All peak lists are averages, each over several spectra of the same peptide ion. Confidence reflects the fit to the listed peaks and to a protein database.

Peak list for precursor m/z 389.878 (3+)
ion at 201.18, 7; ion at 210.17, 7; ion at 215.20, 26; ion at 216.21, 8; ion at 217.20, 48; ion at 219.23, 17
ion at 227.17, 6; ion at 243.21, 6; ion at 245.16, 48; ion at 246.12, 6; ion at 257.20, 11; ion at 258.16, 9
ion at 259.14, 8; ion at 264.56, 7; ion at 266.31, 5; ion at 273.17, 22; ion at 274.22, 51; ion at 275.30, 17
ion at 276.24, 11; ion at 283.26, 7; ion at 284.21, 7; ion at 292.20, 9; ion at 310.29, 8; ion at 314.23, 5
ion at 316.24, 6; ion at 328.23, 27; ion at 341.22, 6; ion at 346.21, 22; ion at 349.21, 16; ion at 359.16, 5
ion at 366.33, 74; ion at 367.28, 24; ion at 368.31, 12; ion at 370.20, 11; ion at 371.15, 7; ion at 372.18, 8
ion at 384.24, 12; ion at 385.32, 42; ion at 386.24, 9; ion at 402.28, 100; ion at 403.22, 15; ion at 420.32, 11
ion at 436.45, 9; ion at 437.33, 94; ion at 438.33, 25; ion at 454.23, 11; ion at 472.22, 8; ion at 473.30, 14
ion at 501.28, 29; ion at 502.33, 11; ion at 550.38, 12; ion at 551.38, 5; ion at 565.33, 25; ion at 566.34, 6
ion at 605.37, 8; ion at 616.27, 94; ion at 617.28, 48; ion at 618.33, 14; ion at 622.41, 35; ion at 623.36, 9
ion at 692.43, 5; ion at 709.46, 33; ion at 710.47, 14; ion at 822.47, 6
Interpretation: MLTLSGYQVR
Est. probability: 0.99
Alternatives: none
Mods: none
Bonds covered: 7 of 9
Fragment assignments:
ion at 201.18, 7 (unknown); ion at 210.17, 7 (unknown); ion at 215.20, 26 (unknown); ion at 216.21, 8 (unknown); ion at 217.20, 48 (a2); ion at 219.23, 17 (unknown)
ion at 227.17, 6 (b2-H2O); ion at 243.21, 6 (unknown); ion at 245.16, 48 (b2); ion at 246.12, 6 (unknown); ion at 257.20, 11 (y2-NH3); ion at 258.16, 9 (unknown)
ion at 259.14, 8 (unknown); ion at 264.56, 7 (unknown); ion at 266.31, 5 (unknown); ion at 273.17, 22 (unknown); ion at 274.22, 51 (y2); ion at 275.30, 17 (unknown)
ion at 276.24, 11 (unknown); ion at 283.26, 7 (y4 2+); ion at 284.21, 7 (unknown); ion at 292.20, 9 (unknown); ion at 310.29, 8 (unknown); ion at 314.23, 5 (unknown)
ion at 316.24, 6 (unknown); ion at 328.23, 27 (b3-H2O); ion at 341.22, 6 (unknown); ion at 346.21, 22 (b3); ion at 349.21, 16 (unknown); ion at 359.16, 5 (unknown)
ion at 366.33, 74 (unknown); ion at 367.28, 24 (unknown); ion at 368.31, 12 (unknown); ion at 370.20, 11 (unknown); ion at 371.15, 7 (unknown); ion at 372.18, 8 (unknown)
ion at 384.24, 12 (unknown); ion at 385.32, 42 (unknown); ion at 386.24, 9 (unknown); ion at 402.28, 100 (y3); ion at 403.22, 15 (y3 13C); ion at 420.32, 11 (unknown)
ion at 436.45, 9 (unknown); ion at 437.33, 94 (unknown); ion at 438.33, 25 (unknown); ion at 454.23, 11 (unknown); ion at 472.22, 8 (unknown); ion at 473.30, 14 (unknown)
ion at 501.28, 29 (unknown); ion at 502.33, 11 (unknown); ion at 550.38, 12 (unknown); ion at 551.38, 5 (unknown); ion at 565.33, 25 (y4); ion at 566.34, 6 (y4 13C)
ion at 605.37, 8 (y5-NH3); ion at 616.27, 94 (unknown); ion at 617.28, 48 (unknown); ion at 618.33, 14 (unknown); ion at 622.41, 35 (y5); ion at 623.36, 9 (y5 13C)
ion at 692.43, 5 (unknown); ion at 709.46, 33 (y6); ion at 710.47, 14 (y6 13C); ion at 822.47, 6 (y7)

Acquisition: Origin (species): Escherichia coli. Fragmentation | HCD. Fragment m/z values are accurate only to about 0.5.